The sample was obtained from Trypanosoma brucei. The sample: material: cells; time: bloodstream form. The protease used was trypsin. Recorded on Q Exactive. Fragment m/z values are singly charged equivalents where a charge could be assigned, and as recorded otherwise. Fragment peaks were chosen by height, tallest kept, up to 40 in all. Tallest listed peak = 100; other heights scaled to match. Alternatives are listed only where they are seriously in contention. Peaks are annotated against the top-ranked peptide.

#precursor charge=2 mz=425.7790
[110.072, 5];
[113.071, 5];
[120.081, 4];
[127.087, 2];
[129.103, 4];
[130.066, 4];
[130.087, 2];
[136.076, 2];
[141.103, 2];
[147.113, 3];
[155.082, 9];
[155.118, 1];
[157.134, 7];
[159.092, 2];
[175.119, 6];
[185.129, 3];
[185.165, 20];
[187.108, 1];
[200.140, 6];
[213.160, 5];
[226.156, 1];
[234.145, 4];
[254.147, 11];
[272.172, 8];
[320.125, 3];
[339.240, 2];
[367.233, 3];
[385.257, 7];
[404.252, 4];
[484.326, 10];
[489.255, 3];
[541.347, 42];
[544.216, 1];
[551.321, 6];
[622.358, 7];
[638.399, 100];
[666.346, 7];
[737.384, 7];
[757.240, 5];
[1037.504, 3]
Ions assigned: 175.119 y1 | 272.172 y2 | 385.257 y3 | 484.326 y4 | 541.347 y5 | 638.399 y6 | 213.160 b2 | 367.233 b4 | 185.165 a2 | 339.240 a4 | 127.087 internal PG-CO | 155.082 internal PG
Top candidate: VLPGVIPR
Confidence: 0.99
PTMs: none | Formula: C40H71N11O9 | Monoisotopic mass: 849.5436 Da | Protein match: Flagellar attachment zone protein 1 conserved domain-containing protein (TB927.1.4310, Q4GYE7) | Protein positions: 1076-1083 | Stretches of unproven order: V1-L2